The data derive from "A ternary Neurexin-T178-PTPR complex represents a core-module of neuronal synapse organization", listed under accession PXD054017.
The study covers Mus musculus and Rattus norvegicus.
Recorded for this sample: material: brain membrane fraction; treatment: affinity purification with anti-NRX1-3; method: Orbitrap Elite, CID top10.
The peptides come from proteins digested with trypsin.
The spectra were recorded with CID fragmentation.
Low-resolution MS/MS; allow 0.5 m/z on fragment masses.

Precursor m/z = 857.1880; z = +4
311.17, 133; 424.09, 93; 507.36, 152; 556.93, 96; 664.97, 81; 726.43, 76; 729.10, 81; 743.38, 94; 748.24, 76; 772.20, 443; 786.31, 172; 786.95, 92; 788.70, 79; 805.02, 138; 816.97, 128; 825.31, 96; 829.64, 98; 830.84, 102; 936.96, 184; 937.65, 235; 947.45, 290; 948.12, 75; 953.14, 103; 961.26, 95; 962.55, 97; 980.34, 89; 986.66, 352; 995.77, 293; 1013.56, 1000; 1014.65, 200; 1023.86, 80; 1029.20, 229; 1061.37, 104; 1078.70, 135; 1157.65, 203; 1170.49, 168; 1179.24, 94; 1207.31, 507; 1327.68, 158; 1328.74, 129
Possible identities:
  EQALPVGGVELHPEDPPQYQEVPLDEAVTLR (fairly confident)
Modifications: none
Formula: C152H237N39O51
Precursor error: +2.3 ppm
Explained intensity: 57%
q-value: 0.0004
Source protein: Transmembrane protein 132A (Tmem132a, Q922P8)
Residues: 225-255
Species: Mus musculus
Neutral mass: 3424.723 Da
Order taken from the database: E1-L4, P5-E10, L11-P13, D15-P17, Q20-E21, P23-R31
Assigned peaks:
311.17, 133 [b_3-H2O]; 424.09, 93 [b_4-H2O]; 507.36, 152 [y_9^2+]; 556.93, 96 [y_10^2+]; 664.97, 81 [?]; 726.43, 76 [?]; 729.10, 81 [b_14^2+]; 743.38, 94 [?]; 748.24, 76 [?]; 772.20, 443 [?]; 786.31, 172 [b_15^2+ or y_7-NH3]; 786.95, 92 [?]; 788.70, 79 [?]; 805.02, 138 [?]; 816.97, 128 [?]; 825.31, 96 [?]; 829.64, 98 [?]; 830.84, 102 [y_14^2+]; 936.96, 184 [?]; 937.65, 235 [?]; 947.45, 290 [b_18^2+]; 948.12, 75 [?]; 953.14, 103 [?]; 961.26, 95 [?]; 962.55, 97 [b_10-H2O]; 980.34, 89 [b_10]; 986.66, 352 [?]; 995.77, 293 [y_27^3+]; 1013.56, 1000 [y_9]; 1014.65, 200 [y_9 iso1]; 1023.86, 80 [?]; 1029.20, 229 [b_19^2+]; 1061.37, 104 [?]; 1078.70, 135 [?]; 1157.65, 203 [b_21^2+]; 1170.49, 168 [?]; 1179.24, 94 [?]; 1207.31, 507 [b_22^2+]; 1327.68, 158 [b_13]; 1328.74, 129 [b_13 iso1]